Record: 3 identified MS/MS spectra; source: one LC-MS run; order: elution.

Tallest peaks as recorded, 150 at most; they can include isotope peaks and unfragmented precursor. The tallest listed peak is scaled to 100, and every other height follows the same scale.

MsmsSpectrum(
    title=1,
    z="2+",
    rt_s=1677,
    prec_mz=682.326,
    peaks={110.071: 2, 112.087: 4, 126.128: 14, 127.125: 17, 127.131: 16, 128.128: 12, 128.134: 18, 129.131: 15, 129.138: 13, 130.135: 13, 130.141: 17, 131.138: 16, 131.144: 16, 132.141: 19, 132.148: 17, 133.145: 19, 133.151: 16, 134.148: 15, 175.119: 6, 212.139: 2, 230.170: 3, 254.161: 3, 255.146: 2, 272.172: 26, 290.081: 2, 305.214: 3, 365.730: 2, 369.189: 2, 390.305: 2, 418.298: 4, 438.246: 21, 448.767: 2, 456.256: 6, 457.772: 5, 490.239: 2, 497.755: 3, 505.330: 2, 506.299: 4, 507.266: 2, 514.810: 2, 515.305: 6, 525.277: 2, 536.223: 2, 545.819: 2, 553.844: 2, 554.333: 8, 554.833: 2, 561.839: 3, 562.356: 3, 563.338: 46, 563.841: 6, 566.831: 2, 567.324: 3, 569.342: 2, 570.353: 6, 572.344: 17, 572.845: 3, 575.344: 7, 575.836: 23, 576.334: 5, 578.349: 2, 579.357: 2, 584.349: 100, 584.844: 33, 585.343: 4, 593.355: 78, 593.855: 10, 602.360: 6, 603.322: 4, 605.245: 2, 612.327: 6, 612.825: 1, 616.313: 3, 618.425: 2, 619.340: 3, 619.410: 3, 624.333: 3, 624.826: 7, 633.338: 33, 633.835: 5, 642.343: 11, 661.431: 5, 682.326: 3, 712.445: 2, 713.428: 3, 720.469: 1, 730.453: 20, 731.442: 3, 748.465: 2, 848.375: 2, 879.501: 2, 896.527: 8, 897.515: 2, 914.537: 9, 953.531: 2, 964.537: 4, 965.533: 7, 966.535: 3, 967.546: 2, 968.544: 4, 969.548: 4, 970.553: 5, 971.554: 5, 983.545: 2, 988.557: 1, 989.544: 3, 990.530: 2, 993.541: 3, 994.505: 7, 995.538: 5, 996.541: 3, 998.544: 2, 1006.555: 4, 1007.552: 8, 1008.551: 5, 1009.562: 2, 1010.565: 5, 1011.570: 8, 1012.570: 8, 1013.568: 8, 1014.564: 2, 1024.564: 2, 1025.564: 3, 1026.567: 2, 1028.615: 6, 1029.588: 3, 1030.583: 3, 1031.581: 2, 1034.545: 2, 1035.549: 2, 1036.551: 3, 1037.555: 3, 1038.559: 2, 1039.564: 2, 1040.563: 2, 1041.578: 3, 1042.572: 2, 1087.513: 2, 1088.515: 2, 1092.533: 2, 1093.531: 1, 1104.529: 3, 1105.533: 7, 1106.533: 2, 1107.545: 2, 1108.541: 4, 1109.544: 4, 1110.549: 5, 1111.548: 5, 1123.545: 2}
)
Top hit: (+304.21)-LSRS(+79.97)PS(+79.97)PR, 99%
Modifications: a TMTpro tag on the N-terminus, phosphorylation on S4 and phosphorylation on S6; Backbone bonds with an ion: 6 of 7; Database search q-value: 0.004; Species: Homo sapiens
Fragment assignments: 175.12: y1+, 272.17: y2+, 536.22: y4+, 418.30: b1+, 505.33: b2+, 661.43: b3+, 254.16: y2-H2O+, 255.15: y2-NH3+, 438.25: y4-H3PO4+, 605.25: y5-H3PO4+, 848.38: y7-H3PO4+, 730.45: b4-H3PO4+, 365.73: b4-H3PO4++, 994.51: b6-H3PO4+, 497.76: b6-H3PO4++, 390.31: a1+, 633.34: prec-H3PO4++, 682.33: prec++, 112.09: immonium R-NH3, 305.21: whole tag, 126.13: tag reporter, 127.13: tag reporter, 127.13: tag reporter, 128.13: tag reporter, 128.13: tag reporter, 129.13: tag reporter, 129.14: tag reporter, 130.14: tag reporter, 130.14: tag reporter, 131.14: tag reporter, 131.14: tag reporter, 132.14: tag reporter, 132.15: tag reporter, 133.15: tag reporter, 133.15: tag reporter, 134.15: tag reporter, 633.84: prec-H3PO4++ isotope

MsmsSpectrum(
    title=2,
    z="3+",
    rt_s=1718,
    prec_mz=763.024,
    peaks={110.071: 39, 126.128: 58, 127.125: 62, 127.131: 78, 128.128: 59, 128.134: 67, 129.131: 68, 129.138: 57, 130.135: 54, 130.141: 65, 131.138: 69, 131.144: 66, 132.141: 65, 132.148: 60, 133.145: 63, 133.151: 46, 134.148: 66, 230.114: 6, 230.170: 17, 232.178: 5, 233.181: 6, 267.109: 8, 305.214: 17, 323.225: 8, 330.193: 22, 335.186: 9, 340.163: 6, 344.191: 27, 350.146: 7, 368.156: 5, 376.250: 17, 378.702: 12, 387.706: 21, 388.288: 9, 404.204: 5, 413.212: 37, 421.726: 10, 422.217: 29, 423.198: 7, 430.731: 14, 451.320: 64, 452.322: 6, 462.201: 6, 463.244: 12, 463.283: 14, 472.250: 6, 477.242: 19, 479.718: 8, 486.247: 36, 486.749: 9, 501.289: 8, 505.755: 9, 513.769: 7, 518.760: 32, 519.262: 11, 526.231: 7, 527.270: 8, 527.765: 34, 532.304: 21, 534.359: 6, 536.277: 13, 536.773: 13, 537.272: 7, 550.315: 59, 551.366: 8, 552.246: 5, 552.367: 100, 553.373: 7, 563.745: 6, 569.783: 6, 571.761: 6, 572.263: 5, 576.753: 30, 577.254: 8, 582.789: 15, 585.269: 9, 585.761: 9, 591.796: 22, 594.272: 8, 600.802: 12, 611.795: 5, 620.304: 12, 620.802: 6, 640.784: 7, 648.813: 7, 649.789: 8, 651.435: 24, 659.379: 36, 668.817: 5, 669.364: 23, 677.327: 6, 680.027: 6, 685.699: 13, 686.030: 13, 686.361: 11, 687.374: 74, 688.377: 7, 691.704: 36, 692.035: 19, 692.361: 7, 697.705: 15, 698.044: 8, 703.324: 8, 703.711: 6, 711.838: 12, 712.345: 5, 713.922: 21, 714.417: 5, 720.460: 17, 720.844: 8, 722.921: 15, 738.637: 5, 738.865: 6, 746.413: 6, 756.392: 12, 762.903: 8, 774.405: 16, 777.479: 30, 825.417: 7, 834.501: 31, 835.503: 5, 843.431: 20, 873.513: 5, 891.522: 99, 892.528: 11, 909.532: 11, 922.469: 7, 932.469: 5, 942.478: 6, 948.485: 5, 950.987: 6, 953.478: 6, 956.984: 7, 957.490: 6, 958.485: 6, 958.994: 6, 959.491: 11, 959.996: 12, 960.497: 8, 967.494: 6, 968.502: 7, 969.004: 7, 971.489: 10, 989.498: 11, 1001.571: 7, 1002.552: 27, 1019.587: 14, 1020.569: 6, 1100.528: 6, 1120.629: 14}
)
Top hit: (+304.21)-ASSHSS(+79.97)QTQGGGS(+79.97)VTK(+304.21), 98%
Modifications: a TMTpro tag on the N-terminus, phosphorylation on S6, phosphorylation on S13 and a TMTpro tag on K16; Backbone bonds with an ion: 11 of 15; Species: Homo sapiens
Fragment assignments: 451.32: y1+, 552.37: y2+, 651.44: y3+, 932.47: y6+, 989.50: y7+, 376.25: b1+, 463.28: b2+, 550.32: b3+, 687.37: b4+, 344.19: b4++, 774.41: b5+, 387.71: b5++, 585.76: b8++, 649.79: b9++, 534.36: y2-H2O+, 720.46: y4-H3PO4+, 777.48: y5-H3PO4+, 834.50: y6-H3PO4+, 891.52: y7-H3PO4+, 1019.59: y8-H3PO4+, 1100.53: y8-NH3+, 1120.63: y9-H3PO4+, 532.30: b3-H2O+, 669.36: b4-H2O+, 335.19: b4-H2O++, 756.39: b5-H2O+, 378.70: b5-H2O++, 843.43: b6-H3PO4+, 422.22: b6-H3PO4++, 462.20: b6-H2O++, 971.49: b7-H3PO4+, 486.25: b7-H3PO4++, 526.23: b7-H2O++, 536.77: b8-H3PO4++, 576.75: b8-H2O++, 600.80: b9-H3PO4++, 640.78: b9-H2O++, 659.38: a4+, 746.41: a5+, 230.11: int. QT, 110.07: immonium H, 305.21: whole tag, 126.13: tag reporter, 127.13: tag reporter, 127.13: tag reporter, 128.13: tag reporter, 128.13: tag reporter, 129.13: tag reporter, 129.14: tag reporter, 130.14: tag reporter, 130.14: tag reporter, 131.14: tag reporter, 131.14: tag reporter, 132.14: tag reporter, 132.15: tag reporter, 133.15: tag reporter, 133.15: tag reporter, 134.15: tag reporter, 452.32: y1+ isotope, 486.75: b7-H3PO4++ isotope, 537.27: b8-H3PO4++ isotope, 553.37: y2+ isotope, 577.25: b8-H2O++ isotope, 688.38: b4+ isotope, 835.50: y6-H3PO4+ isotope, 892.53: y7-H3PO4+ isotope

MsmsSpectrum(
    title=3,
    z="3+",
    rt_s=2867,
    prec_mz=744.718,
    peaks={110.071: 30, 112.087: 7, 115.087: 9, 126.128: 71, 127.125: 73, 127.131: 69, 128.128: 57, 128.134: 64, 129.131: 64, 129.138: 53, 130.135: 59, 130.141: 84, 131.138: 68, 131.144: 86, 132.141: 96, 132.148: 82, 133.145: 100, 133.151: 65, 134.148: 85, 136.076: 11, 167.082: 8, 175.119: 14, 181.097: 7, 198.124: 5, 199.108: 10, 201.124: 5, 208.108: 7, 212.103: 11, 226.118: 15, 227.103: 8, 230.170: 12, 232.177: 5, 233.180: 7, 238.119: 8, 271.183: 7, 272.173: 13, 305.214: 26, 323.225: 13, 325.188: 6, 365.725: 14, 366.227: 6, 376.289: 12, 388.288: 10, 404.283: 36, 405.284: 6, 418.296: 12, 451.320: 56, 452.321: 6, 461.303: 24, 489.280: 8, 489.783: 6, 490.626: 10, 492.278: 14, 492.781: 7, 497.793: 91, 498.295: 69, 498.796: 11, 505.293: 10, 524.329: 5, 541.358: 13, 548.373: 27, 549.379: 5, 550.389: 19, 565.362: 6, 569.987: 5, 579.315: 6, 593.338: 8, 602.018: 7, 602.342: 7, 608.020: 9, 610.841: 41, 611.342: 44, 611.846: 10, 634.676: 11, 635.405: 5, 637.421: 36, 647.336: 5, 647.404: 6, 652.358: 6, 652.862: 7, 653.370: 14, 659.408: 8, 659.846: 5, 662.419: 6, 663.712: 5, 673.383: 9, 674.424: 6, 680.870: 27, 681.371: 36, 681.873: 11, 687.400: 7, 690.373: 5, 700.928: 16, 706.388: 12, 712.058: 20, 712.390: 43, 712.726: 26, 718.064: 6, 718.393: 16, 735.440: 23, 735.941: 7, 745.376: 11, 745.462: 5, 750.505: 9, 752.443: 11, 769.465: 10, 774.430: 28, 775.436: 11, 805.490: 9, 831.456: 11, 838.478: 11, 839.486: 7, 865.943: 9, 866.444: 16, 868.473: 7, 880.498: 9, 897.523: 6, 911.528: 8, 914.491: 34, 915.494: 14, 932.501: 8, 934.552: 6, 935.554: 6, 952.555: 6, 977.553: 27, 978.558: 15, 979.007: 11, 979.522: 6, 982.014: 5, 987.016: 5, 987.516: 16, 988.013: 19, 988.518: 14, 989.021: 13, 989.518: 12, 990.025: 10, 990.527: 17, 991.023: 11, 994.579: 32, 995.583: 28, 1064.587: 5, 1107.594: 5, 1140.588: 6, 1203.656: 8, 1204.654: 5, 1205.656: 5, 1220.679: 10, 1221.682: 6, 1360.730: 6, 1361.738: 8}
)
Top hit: (+304.21)-VGPTDGT(+79.97)PEPQVELRPR, 99%
Modifications: a TMTpro tag on the N-terminus and phosphorylation on T7; Backbone bonds with an ion: 12 of 16; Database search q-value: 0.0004; Species: Homo sapiens
Fragment assignments: 175.12: y1+, 272.17: y2+, 541.36: y4+, 271.18: y4++, 769.47: y6+, 897.52: y7+, 994.58: y8+, 497.79: y8++, 1220.68: y10+, 610.84: y10++, 404.28: b1+, 461.30: b2+, 659.41: b4+, 774.43: b5+, 831.46: b6+, 524.33: y4-NH3+, 653.37: y5-NH3+, 752.44: y6-NH3+, 880.50: y7-NH3+, 977.55: y8-NH3+, 489.28: y8-NH3++, 1203.66: y10-NH3+, 652.36: y11-H3PO4++, 1360.73: y12-H3PO4+, 680.87: y12-H3PO4++, 865.94: y16-H3PO4++, 914.49: b7-H3PO4+, 1140.59: b9-H3PO4+, 376.29: a1+, 712.06: prec-H3PO4+++, 325.19: int. PQV, 112.09: immonium R-NH3, 305.21: whole tag, 126.13: tag reporter, 127.13: tag reporter, 127.13: tag reporter, 128.13: tag reporter, 128.13: tag reporter, 129.13: tag reporter, 129.14: tag reporter, 130.14: tag reporter, 130.14: tag reporter, 131.14: tag reporter, 131.14: tag reporter, 132.14: tag reporter, 132.15: tag reporter, 133.15: tag reporter, 133.15: tag reporter, 134.15: tag reporter, 405.28: b1+ isotope, 489.78: y8-NH3++ isotope, 498.30: y8++ isotope, 498.80: y8++ 2nd isotope, 611.34: y10++ isotope, 611.85: y10++ 2nd isotope, 652.86: y11-H3PO4++ isotope, 681.37: y12-H3PO4++ isotope, 681.87: y12-H3PO4++ 2nd isotope, 712.39: prec-H3PO4+++ isotope, 712.73: prec-H3PO4+++ 2nd isotope, 775.44: b5+ isotope, 866.44: y16-H3PO4++ isotope, 915.49: b7-H3PO4+ isotope, 978.56: y8-NH3+ isotope, 995.58: y8+ isotope, 1204.65: y10-NH3+ isotope, 1205.66: y10-NH3+ 2nd isotope, 1221.68: y10+ isotope, 1361.74: y12-H3PO4+ isotope

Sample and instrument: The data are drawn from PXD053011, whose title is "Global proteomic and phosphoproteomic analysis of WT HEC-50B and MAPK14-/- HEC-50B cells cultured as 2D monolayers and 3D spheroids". Organism: Homo sapiens. Experimental condition: strain: HEC-50B; material: cells; time: 12 days culture; extract: phosphopeptides (Fe-NTA enrichment); mixed conditions: wild type and MAPK14 knockout, 2D monolayer and 3D spheroid; fraction: 2. Digestion enzyme: trypsin. Precursors were fragmented using HCD; instrument: Orbitrap Exploris 480.